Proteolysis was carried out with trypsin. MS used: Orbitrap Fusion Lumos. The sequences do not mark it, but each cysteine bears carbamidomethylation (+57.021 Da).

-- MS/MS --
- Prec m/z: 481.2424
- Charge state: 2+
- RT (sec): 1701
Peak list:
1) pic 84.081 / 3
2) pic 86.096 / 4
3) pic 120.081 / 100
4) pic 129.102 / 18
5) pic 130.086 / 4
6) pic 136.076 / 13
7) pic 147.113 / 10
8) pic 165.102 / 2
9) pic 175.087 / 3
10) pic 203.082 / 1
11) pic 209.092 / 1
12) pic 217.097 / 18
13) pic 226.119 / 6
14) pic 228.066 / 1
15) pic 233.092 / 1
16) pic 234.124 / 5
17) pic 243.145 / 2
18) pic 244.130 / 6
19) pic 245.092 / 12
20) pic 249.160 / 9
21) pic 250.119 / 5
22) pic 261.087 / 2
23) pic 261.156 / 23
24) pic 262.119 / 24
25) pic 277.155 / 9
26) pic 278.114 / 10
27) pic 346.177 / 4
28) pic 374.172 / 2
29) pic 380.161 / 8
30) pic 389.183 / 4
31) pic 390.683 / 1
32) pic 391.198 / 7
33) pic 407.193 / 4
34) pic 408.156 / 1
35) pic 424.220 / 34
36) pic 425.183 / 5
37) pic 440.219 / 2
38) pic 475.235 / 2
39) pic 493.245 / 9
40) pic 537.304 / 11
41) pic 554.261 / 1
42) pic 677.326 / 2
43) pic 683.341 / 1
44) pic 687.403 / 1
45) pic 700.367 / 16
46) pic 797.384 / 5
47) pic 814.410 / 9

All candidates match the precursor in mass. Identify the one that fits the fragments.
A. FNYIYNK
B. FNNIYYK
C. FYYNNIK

Option A. Matching the b and y ions to the spectrum gives 8 for A, 4 for B and 2 for C.

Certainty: 99%
Assignments:
m/z 120.081: immonium F
m/z 424.220: y3
m/z 262.119: b2
m/z 261.156: y2
m/z 129.102: y1-H2O
m/z 700.367: y5
m/z 136.076: immonium Y
m/z 245.092: b2-NH3
m/z 537.304: y4
m/z 278.114: internal NY
m/z 147.113: y1
m/z 249.160: internal YI-CO
m/z 814.410: y6
m/z 277.155: internal YI
m/z 391.198: internal NYI
m/z 244.130: y2-NH3
m/z 797.384: y6-NH3
m/z 250.119: internal NY-CO
m/z 425.183: b3
m/z 234.124: a2
m/z 86.096: immonium L/I
m/z 407.193: y3-NH3
m/z 130.086: y1-NH3
m/z 84.081: immonium K-NH3
m/z 243.145: y2-H2O
m/z 440.219: internal YIY
m/z 408.156: b3-NH3
m/z 683.341: y5-NH3
m/z 554.261: internal NYIY